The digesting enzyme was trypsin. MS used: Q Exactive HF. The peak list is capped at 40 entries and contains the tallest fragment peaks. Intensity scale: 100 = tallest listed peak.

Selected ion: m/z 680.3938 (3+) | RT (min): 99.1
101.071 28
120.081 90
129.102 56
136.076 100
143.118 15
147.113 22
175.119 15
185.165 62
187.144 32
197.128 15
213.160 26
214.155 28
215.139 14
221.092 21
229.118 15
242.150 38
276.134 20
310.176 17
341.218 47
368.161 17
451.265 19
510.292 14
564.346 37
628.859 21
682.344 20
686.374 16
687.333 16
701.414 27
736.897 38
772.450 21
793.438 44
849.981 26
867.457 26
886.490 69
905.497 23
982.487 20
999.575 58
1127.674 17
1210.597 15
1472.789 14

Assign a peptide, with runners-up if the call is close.
VLQILTDEKINAHLLYR (near certain, 99%)

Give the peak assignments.
y1	175.119
y3	451.265
y4	564.346
y5	701.414
y6	772.450
y7	886.490
y8	999.575
y9	1127.674
y10^2	628.859
y11^2	686.374
y12	1472.789
y12^2	736.897
y13^2	793.438
y14^2	849.981
b2	213.160
b3	341.218
y15-17^2	905.497
a2	185.165
int LT-28	187.144
int LT-18	197.128
int LQ-28	214.155
int LT	215.139
int LQ	242.150
immonium Q	101.071
immonium Y	136.076

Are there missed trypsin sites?
Number missed: 1, directly after K9.

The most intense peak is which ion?
It is immonium Y at m/z 136.076: the immonium ion of tyrosine.

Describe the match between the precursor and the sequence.
The m/z should be 680.3931 in theory, so the error is +1.0 ppm.